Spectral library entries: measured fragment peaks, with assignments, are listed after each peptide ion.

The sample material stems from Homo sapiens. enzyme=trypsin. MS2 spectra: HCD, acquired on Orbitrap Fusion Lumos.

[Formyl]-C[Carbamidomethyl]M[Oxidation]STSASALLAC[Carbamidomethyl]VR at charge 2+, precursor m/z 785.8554
110.0716 (52)
133.0432 (61) C(cam) immonium
143.1178 (61)
153.0657 (179)
171.0765 (87)
175.1190 (344) y1
181.0615 (65)
187.1083 (61)
189.0332 (125) b1
217.0642 (71)
227.0493 (93)
244.0753 (113)
245.0591 (1000)
274.1874 (133) y2
296.0704 (56)
308.0735 (52) a2
314.0811 (61)
336.0681 (502) b2
387.0773 (85)
395.1053 (52) a3
405.0884 (236) b3-18
423.1010 (109) b3
434.2190 (370) y3
478.1436 (65)
488.1294 (125)
505.2546 (518) y4
506.1382 (369) b4-18
524.1511 (92) b4
575.1574 (157)
593.1694 (147) b5-18
618.3401 (369) y5
664.2055 (144) b6-18
731.4250 (347) y6
802.4567 (225) y7
889.4926 (529) y8
960.5292 (307) y9
1047.5618 (465) y10
1148.6122 (151) y11
1149.5996 (59)
1235.6401 (165) y12
Assignment confidence: 90%

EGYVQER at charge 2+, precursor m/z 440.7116
101.0717 (39) Q immonium
102.0558 (102) a1
110.0720 (178)
116.0714 (22)
120.0815 (30)
123.9890 (42)
125.9848 (35)
129.1029 (240)
130.0868 (47)
136.0763 (602) Y immonium
141.0666 (31)
141.1029 (25)
147.1134 (55)
158.0929 (43) y1-17
159.0774 (23) a2
169.0614 (72) b2-18
169.0982 (22)
175.1196 (205) y1
178.0537 (38)
187.0719 (33) b2
193.0978 (28)
210.0262 (1000)
212.0215 (875)
226.1195 (34)
230.0074 (51)
235.1448 (79)
252.1095 (21)
288.2038 (34)
304.1301 (50)
304.1631 (130) y2
332.1249 (27) b3-18
397.1842 (24)
403.1932 (30)
412.1656 (21)
414.2099 (36) y3-18
415.1947 (83) y3-17
432.2213 (359) y3
531.2902 (202) y4
694.3536 (47) y5
751.3760 (39) y6
Assignment confidence: 99%